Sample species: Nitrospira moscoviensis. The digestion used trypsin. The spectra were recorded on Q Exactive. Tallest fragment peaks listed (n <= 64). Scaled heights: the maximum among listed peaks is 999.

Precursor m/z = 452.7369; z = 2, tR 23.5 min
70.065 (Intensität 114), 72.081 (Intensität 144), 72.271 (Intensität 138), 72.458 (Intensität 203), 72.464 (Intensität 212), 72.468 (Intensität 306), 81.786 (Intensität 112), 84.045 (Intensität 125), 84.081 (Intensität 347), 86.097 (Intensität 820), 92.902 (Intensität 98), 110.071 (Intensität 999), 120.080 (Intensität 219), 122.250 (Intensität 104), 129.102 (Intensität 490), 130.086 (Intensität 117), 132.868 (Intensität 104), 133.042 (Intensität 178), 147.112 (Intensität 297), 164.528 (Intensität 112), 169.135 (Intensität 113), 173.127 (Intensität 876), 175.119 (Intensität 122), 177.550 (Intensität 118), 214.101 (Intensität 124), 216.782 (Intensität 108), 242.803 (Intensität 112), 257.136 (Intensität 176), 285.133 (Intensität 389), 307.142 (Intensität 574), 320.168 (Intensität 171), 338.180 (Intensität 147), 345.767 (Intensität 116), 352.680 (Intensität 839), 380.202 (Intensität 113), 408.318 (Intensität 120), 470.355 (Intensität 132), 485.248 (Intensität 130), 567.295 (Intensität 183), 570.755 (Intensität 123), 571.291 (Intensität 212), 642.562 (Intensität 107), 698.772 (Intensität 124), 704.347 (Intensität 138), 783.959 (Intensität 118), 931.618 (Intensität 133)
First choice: SLHFIC(cam)K, high, 99%
Mods: carbamidomethylation on C6
Calculated monoisotopic mass: 903.4637 Da
Precursor error: -4.9 ppm
Matched intensity: 65%
Bond coverage: 5 of 6
From protein: Phosphoribosylformylglycinamidine synthase subunit PurQ (purQ, A0A0K2G9V6)
Protein positions: 107-113
Annotated peaks: 147.112 y1; 307.142 y2; 567.295 y4; 704.347 y5; 352.680 y5++; 338.180 b3; 485.248 b4; 129.102 y1-H2O; 130.086 y1-NH3; 320.168 b3-H2O; 173.127 a2; 257.136 HF-CO internal; 285.133 HF internal; 84.081 Imm-K-NH3; 86.097 Imm-L/I; 110.071 Imm-H; 120.080 Imm-F; 133.042 Imm-C(cam)